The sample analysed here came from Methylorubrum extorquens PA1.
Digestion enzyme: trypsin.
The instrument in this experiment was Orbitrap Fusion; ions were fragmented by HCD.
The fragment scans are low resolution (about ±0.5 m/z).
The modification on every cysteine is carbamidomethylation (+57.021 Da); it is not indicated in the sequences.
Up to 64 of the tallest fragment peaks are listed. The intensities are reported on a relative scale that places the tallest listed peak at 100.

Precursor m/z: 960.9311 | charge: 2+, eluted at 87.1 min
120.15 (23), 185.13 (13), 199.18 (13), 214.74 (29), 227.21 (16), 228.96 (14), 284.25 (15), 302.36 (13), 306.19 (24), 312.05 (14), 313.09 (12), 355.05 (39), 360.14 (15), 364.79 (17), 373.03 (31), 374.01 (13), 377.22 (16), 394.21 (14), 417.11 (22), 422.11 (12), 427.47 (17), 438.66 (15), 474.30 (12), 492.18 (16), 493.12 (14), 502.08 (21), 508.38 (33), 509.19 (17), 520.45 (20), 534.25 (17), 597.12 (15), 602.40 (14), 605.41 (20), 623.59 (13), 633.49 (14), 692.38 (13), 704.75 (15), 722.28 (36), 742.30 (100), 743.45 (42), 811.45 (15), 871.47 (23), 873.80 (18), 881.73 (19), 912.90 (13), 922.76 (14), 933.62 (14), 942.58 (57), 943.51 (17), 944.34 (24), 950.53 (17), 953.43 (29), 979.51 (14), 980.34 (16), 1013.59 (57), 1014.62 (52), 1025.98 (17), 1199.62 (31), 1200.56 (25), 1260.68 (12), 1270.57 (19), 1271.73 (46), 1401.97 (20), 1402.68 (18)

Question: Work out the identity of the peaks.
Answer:
y3+ +MAR	377.22
y4+ +M	508.38
y6+ +PH	742.30
y7+ +E	871.47
y8+ +A	942.58
y9+ +A	1013.59
y10+ +W	1199.62
y11+ +A	1270.57
b3+ +DVS	302.36
b4+ +A	373.03
b5+ +F	520.45
b7+ +MA	722.28
b9+ +WA	979.51
y3-NH3+	360.14
b3-H2O+	284.25
b4-H2O+	355.05
b6-H2O+	633.49
a5+	492.18
Imm-F	120.15
y6+ iso1	743.45
y8+ iso1	943.51
y10+ iso1	1200.56

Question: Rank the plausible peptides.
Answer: DVSAFMAWAAEPHMMAR
Estimated probability: 99%

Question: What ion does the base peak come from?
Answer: What appears at m/z 742.30 is y6+, namely the last 6 residues (PHMMAR), charge 1+.

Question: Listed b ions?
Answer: b3, b4, b5, b7 and b9.